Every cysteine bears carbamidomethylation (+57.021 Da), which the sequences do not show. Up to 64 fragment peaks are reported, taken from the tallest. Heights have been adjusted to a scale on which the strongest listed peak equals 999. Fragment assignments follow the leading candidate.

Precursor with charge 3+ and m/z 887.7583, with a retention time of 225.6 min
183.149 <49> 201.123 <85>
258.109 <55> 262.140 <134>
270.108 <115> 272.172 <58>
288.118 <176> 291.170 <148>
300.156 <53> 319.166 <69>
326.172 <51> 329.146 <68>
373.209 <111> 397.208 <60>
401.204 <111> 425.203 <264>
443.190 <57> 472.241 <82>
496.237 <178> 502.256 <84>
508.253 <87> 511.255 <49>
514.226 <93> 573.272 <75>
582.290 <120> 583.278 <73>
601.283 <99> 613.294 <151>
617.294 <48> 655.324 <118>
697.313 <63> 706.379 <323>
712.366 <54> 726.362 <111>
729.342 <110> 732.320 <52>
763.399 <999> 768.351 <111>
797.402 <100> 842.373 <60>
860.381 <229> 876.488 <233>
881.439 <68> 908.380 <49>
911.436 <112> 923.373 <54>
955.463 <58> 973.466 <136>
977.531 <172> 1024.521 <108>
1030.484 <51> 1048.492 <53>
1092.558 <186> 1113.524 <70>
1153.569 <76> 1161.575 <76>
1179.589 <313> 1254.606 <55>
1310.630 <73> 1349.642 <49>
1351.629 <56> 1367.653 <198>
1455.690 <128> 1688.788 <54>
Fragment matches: none made
Candidate peptides: none found
Precursor neutral mass: 2660.253 Da

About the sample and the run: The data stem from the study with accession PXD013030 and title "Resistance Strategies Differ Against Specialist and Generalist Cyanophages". Sample details: organism: Synechococcus; treatment: cyanophage infection. The peptides result from digestion with trypsin. Precursors were fragmented using HCD; instrument: Q Exactive.